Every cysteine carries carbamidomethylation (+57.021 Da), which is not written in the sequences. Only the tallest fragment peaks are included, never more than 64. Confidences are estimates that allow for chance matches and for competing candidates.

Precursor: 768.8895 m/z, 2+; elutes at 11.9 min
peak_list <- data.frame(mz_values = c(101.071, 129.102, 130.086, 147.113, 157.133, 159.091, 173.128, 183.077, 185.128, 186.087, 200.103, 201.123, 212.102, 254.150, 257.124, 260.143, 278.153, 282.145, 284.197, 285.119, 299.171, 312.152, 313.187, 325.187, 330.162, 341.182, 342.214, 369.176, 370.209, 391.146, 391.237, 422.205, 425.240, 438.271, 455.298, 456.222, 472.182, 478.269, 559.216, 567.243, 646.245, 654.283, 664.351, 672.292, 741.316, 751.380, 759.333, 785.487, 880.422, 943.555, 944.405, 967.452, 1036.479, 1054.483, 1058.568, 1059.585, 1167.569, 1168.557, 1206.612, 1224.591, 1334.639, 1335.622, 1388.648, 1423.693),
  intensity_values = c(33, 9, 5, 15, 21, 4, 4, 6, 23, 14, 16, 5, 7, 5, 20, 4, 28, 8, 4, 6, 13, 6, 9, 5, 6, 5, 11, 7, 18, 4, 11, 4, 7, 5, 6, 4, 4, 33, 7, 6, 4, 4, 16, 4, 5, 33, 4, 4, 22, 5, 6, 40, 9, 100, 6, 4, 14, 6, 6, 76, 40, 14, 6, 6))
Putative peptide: IAQGLSSESWSIMK
Estimated confidence: very strong, 99%
Chemical formula: C67H109N17O22S | Calculated monoisotopic mass: 1535.7654 Da | Bond coverage: 13 of 13 | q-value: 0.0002 | Observed mass: 1535.764 Da | Order not shown by the fragments: none
Peak identities: imm Q = 101.071; y1-H2O = 129.102; y1-NH3 = 130.086; y1 = 147.113; a2 = 157.133; imm W = 159.091; internal LS-CO = 173.128; b2 = 185.128; internal QG = 186.087; internal AQ = 200.103; internal LS = 201.123; internal AQG = 257.124; y2-H2O = 260.143; y2 = 278.153; internal QGL = 299.171; b3 = 313.187; a4 = 342.214; b4 = 370.209; internal SSES = 391.146; y3 = 391.237; y4 = 478.269; y5 = 664.351; y6 = 751.380; y7 = 880.422; y8 = 967.452; y9-H2O = 1036.479; y9 = 1054.483; y10 = 1167.569; y11 = 1224.591; y12-H2O = 1334.639; y12-NH3 = 1335.622; y13 = 1423.693

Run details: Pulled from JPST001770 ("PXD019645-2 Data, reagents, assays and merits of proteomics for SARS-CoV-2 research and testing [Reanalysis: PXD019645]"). The protease here was trypsin. Instrument | Orbitrap Fusion Lumos.